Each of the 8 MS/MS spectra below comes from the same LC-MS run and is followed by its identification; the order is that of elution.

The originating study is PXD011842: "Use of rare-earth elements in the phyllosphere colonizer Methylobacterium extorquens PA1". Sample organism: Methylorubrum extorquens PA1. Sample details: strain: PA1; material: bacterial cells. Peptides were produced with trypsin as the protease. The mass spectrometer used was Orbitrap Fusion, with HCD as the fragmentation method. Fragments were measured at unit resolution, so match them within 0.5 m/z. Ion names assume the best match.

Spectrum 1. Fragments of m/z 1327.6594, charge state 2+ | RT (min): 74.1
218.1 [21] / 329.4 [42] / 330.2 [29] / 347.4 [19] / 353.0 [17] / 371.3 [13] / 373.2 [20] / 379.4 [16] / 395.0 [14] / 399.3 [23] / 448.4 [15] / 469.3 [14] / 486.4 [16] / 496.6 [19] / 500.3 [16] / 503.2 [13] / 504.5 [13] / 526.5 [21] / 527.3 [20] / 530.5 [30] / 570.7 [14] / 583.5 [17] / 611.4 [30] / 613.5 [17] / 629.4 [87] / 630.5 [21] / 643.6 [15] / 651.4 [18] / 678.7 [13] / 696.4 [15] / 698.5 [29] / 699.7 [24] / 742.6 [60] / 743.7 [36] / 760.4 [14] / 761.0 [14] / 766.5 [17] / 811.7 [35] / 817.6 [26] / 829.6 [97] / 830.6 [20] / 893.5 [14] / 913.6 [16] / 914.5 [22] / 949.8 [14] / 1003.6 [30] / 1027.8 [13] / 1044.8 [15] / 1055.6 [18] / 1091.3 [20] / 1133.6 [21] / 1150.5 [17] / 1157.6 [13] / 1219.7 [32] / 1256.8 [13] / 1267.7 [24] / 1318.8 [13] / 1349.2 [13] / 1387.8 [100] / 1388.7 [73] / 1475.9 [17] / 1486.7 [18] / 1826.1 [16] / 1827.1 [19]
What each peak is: 218.1 (y2 +AK), 347.4 (y3 +E), 448.4 (y4 +T), 760.4 (y7 +PQS), 817.6 (y8 +G), 1003.6 (y10 +GE), 1219.7 (y12 +SE), 1387.8 (y14 +PA), 1486.7 (y15 +V), 1826.1 (y18 +PEL), 913.6 (y18 2+), 399.3 (b4), 500.3 (b5 +T), 629.4 (b6 +E), 742.6 (b7 +I), 829.6 (b8 +S), 1055.6 (b10 +PE), 1267.7 (b12 +LV), 611.4 (b6-H2O), 371.3 (a4), 1318.8 (precursor-H2O 2+), 630.5 (b6 13C), 743.7 (b7 13C), 830.6 (b8 13C), 1388.7 (y14 13C), 1827.1 (y18 13C)
Top candidate: AVLDTEISPELVPASEGEGPQSTEAK (prob. 99%)
Monoisotopic mass: 2653.2970 Da | Cleavages seen: 15 of 25 | Protein match: Glutamine-dependent NAD(+) synthetase (nadE, A0AAX3WF61) | Measured neutral mass: 2653.304 Da

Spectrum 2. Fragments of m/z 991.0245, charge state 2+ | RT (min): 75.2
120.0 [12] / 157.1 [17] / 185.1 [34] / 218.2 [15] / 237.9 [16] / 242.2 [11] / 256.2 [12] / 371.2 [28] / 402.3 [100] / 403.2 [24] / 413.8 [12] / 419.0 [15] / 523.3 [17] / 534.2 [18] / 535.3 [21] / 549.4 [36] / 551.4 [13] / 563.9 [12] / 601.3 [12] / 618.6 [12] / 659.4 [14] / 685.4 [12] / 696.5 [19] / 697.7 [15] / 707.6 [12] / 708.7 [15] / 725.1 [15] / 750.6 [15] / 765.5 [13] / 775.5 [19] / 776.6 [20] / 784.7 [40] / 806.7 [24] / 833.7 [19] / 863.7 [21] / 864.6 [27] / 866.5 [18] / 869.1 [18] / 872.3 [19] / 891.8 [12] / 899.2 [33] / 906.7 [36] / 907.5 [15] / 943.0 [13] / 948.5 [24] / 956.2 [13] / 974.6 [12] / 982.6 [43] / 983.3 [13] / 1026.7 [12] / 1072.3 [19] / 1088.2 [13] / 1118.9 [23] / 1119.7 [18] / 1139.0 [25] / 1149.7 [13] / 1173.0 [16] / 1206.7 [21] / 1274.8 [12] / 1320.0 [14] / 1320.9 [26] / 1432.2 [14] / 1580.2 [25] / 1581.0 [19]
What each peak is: 218.2 (y2 +AK), 402.3 (y4 +PS), 549.4 (y5 +F), 696.5 (y6 +F), 906.7 (y8 +PL), 1206.7 (y11 +NGE), 863.7 (y15 2+), 899.2 (y16 2+ +A), 185.1 (b2 +AI), 256.2 (b3 +A), 371.2 (b4 +D), 775.5 (b7 +YKI), 157.1 (a2), 403.2 (y4 13C), 907.5 (y8 13C)
Top candidate: AIADYKINGEPLFFPSAK (prob. 99%)
Monoisotopic mass: 1980.0357 Da | Cleavages seen: 9 of 17 | Measured neutral mass: 1980.034 Da

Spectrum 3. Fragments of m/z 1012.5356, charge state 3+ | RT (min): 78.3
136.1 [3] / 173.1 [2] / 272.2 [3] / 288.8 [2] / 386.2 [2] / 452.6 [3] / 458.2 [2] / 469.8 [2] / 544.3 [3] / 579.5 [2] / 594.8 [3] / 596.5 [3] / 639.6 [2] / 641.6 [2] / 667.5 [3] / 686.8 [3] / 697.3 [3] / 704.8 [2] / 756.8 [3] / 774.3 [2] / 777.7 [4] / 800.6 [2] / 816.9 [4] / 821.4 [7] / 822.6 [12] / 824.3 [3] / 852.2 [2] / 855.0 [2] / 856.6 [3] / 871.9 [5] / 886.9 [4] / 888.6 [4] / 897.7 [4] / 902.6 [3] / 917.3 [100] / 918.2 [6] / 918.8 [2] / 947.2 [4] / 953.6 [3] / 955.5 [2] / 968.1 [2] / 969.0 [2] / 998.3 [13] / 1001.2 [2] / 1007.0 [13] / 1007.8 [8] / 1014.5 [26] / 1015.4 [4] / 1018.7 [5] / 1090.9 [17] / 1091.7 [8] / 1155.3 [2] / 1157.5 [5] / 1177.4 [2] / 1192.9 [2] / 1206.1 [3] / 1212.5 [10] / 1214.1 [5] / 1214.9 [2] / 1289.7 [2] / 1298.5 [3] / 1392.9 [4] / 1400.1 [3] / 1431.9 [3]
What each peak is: 667.5 (y12 2+), 822.6 (y16 2+), 1090.9 (y20 2+), 1155.3 (y21 2+ +E), 917.3 (y25 3+), 173.1 (b2 +TA), 856.6 (b8), 953.6 (b9 +P), 1001.2 (b19 2+), 1212.5 (b23 2+), 1007.0 (precursor-H2O 3+), 136.1 (immonium Y)
Top candidate: TADGLRIEPFYEPAAAVAQPVRAPGPWR (prob. 99%)
Monoisotopic mass: 3034.5777 Da | Cleavages seen: 9 of 27 | Measured neutral mass: 3034.585 Da

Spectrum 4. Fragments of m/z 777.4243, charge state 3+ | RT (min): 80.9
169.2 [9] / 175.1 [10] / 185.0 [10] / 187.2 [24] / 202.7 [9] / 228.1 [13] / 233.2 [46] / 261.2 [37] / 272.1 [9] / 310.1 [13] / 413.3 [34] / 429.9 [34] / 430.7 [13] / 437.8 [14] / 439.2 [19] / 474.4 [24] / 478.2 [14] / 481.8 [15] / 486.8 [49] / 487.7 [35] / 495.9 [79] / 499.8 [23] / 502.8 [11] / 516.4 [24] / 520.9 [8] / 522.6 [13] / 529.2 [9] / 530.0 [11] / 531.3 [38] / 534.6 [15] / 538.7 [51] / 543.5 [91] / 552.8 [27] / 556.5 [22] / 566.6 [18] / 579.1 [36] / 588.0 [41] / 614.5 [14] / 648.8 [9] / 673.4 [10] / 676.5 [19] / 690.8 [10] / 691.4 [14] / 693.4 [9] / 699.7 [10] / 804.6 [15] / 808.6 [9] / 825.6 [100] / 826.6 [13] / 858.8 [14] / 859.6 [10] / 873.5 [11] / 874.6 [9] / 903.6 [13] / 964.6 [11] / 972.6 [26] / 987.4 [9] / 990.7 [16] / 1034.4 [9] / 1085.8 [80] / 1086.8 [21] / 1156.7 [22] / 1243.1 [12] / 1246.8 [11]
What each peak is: 310.1 (y2 +YK), 825.6 (y7), 413.3 (y7 2+), 1085.8 (y9 +PY), 1156.7 (y10 +A), 579.1 (y10 2+), 228.1 (b2 +IN), 676.5 (b6), 804.6 (b7 +Q), 903.6 (b8 +V), 990.7 (b9 +S), 495.9 (b9 2+), 588.0 (b11 2+ +LA), 808.6 (y7-NH3), 972.6 (b9-H2O), 543.5 (y9 2+ or b10-H2O 2+), 614.5 (y11 2+ or b12-H2O 2+), 826.6 (y7 13C), 1086.8 (y9 13C)
Top candidate: INPHTIQVSLAAPYPGTFLYK (prob. 99%)
Monoisotopic mass: 2329.2471 Da | Cleavages seen: 9 of 20 | Protein match: Hopanoid biosynthesis associated radical SAM protein HpnJ (hpnJ, A0A1S1P5S0) | Measured neutral mass: 2329.251 Da

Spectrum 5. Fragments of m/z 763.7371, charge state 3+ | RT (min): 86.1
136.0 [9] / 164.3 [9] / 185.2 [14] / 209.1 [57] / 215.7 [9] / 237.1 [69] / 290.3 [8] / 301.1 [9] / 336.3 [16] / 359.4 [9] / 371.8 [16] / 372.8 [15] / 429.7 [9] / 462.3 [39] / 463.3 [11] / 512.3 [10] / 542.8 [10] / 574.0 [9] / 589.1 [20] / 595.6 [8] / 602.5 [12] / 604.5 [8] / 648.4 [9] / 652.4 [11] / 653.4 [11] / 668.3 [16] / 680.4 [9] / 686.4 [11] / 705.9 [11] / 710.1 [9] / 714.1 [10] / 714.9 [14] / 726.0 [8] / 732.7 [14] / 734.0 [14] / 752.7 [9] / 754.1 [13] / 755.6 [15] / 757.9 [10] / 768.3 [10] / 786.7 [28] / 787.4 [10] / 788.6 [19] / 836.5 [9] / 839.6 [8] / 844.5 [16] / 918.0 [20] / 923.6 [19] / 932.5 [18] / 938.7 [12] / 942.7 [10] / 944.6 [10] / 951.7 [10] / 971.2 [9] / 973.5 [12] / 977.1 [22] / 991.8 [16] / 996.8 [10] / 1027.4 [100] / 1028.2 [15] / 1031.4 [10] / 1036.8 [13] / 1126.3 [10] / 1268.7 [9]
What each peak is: 359.4 (y3 +LAR), 602.5 (y6 +GAD), 786.7 (y8 +AL), 923.6 (y9 +H), 462.3 (y9 2+), 1036.8 (y10 +I), 991.8 (y19 2+), 1027.4 (y20 2+ +A), 237.1 (b2 +HV), 752.7 (b14 2+), 844.5 (b16 2+ +AL), 290.3 (b3-H2O), 209.1 (a2), 757.9 (precursor-H2O 3+)
Top candidate: HVAMNSLGVLAC[Carbamidomethyl]IHALGADLAR (prob. 90%)
Monoisotopic mass: 2288.1882 Da | Cleavages seen: 7 of 21 | Protein match: UDP-N-acetylmuramoyl-tripeptide--D-alanyl-D-alanine ligase (murF, A0AAX3WEB3) | Measured neutral mass: 2288.189 Da

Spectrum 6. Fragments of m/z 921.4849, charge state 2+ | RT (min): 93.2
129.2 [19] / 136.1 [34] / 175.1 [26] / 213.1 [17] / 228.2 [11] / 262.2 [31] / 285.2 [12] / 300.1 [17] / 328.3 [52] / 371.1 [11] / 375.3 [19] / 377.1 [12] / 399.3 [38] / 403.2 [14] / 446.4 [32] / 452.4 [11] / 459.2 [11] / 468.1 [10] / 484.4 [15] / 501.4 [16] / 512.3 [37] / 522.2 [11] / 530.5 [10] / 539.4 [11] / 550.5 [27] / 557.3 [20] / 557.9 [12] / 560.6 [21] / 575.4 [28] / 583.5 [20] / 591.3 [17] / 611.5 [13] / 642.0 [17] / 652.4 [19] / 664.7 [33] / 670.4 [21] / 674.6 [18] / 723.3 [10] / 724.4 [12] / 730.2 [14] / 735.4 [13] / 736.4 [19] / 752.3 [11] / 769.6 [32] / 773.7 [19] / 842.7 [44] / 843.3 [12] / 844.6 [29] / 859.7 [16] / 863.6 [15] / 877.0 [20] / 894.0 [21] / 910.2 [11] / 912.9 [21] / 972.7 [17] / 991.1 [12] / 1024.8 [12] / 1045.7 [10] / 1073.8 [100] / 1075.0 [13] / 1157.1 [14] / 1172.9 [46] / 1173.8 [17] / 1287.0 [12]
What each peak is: 175.1 (y1 +R), 262.2 (y2 +S), 375.3 (y3 +I), 446.4 (y4 +A), 575.4 (y5 +E), 674.6 (y6 +V), 773.7 (y7 +V), 844.6 (y8 +A), 972.7 (y9 +Q), 1073.8 (y10 +T), 1172.9 (y11 +V), 842.7 (y16 2+), 371.1 (b4), 557.3 (b6 +DA), 670.4 (b7 +L), 769.6 (b8 +V), 468.1 (b5-H2O), 539.4 (b6-H2O), 652.4 (b7-H2O), 228.2 (a3), 912.9 (precursor-H2O 2+), 1075.0 (y10 13C), 1173.8 (y11 13C)
Top candidate: ASPDDALVTQAVVEAISR (prob. 99%)
Monoisotopic mass: 1840.9531 Da | Cleavages seen: 14 of 17 | Protein match: GTP 3',8-cyclase (moaA, B7KQF2) | Measured neutral mass: 1840.955 Da

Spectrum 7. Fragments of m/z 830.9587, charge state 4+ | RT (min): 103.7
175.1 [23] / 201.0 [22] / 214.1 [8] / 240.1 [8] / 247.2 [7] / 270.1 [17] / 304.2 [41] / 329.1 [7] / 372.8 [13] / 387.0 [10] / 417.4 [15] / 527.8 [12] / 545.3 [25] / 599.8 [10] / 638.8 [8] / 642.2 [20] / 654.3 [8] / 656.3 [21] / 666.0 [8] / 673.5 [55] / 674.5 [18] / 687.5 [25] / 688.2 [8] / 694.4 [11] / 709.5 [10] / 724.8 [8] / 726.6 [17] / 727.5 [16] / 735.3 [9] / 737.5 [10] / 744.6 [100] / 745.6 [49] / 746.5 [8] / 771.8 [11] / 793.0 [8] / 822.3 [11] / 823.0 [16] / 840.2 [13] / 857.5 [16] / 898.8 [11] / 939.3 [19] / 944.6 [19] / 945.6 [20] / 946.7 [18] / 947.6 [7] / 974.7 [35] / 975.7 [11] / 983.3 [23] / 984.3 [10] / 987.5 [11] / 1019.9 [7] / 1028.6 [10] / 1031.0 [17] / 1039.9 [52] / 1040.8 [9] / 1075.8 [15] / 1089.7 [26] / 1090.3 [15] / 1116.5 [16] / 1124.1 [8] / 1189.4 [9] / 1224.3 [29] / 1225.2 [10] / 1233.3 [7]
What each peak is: 175.1 (y1 +R), 304.2 (y2 +E), 417.4 (y3 +L), 545.3 (y4 +Q), 673.5 (y5 +Q), 744.6 (y6 +A), 372.8 (y6 2+), 857.5 (y7 +I), 944.6 (y8 +S), 1039.9 (b19 2+), 1189.4 (b22 2+ +VAE), 822.3 (b23 3+ or y15 2+), 983.3 (b18 2+ or y18-H2O 2+), 674.5 (y5 13C), 745.6 (y6 13C)
Top candidate: ADVTINIVEVRKPEIDATLVAESIAQQLER (prob. 90%)
Monoisotopic mass: 3319.7987 Da | Cleavages seen: 9 of 29 | Protein match: Small ribosomal subunit protein uS3 (rpsC, A0A1S1P4Z3) | Measured neutral mass: 3319.806 Da

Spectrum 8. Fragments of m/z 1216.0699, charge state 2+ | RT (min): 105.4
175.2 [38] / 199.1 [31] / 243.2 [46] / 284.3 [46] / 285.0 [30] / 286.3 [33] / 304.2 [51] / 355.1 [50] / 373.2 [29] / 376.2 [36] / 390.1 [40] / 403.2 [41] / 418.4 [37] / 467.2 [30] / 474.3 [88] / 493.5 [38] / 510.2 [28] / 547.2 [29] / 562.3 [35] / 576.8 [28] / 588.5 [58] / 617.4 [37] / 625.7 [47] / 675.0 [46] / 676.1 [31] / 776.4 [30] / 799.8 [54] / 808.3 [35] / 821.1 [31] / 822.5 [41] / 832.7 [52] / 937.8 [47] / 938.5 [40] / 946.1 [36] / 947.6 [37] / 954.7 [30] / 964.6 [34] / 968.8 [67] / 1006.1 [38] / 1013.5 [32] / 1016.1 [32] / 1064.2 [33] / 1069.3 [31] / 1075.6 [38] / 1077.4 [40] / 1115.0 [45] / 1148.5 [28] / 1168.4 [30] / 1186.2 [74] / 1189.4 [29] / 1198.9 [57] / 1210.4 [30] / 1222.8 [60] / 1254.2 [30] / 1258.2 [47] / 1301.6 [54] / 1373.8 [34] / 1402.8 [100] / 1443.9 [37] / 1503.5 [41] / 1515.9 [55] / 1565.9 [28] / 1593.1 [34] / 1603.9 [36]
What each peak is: 175.2 (y1 +R), 304.2 (y2 +E), 403.2 (y3 +V), 474.3 (y4 +A), 588.5 (y6 +GG), 822.5 (y8 +FS), 1402.8 (y13), 1515.9 (y14 +L), 808.3 (y15 2+ +V), 964.6 (y19 2+), 390.1 (b3 +NFQ), 373.2 (b3-NH3)
Top candidate: NFQNQAGGVLGMFNMFSGGAVER (prob. 99%)
Monoisotopic mass: 2430.1209 Da | Cleavages seen: 11 of 22 | Protein match: Protein translocase subunit SecY (secY, A0A1S1P9L0) | Measured neutral mass: 2430.125 Da